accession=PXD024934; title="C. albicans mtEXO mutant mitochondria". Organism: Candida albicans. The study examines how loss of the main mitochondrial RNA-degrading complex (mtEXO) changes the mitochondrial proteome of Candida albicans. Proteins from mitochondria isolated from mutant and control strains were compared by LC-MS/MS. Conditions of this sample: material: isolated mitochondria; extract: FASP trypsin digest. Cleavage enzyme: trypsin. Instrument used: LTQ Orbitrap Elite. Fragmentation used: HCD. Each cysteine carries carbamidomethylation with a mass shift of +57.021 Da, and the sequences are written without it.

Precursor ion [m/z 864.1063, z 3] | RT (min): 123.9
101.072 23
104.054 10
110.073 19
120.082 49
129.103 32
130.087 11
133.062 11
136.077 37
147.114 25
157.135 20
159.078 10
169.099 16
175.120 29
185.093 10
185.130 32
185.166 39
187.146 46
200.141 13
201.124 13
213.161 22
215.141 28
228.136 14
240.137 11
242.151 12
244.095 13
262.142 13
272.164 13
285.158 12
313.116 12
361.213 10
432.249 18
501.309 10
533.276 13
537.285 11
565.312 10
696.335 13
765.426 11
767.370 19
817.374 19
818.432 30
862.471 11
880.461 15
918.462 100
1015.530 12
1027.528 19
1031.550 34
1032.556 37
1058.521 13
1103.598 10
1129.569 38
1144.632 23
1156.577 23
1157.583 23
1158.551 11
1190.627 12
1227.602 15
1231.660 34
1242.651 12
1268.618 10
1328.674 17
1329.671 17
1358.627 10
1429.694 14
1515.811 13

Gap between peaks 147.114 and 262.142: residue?
Measured gap 115.028 versus residue mass 115.027: a match to aspartate (D).

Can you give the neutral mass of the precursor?
Neutral mass = 3 × (m/z − 1.00728) = 2589.297 Da.

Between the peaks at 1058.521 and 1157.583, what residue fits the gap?
Gap 99.062: valine (V), residue mass 99.068.

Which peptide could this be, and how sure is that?
1. IVSEDCLLQVDQSAITGESLAVDK 99%

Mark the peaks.
y1 147.114
y2 262.142
y3 361.213
y4 432.249
y8 818.432
y10 1032.556
y11 1103.598
y12 1190.627
b2 213.161
b7 817.374
b9 1058.521
b10 1157.583
y1-H2O 129.103
y1-NH3 130.087
y10-NH3 1015.530
a2 185.166
internal SAI 272.164
Imm-Q 101.072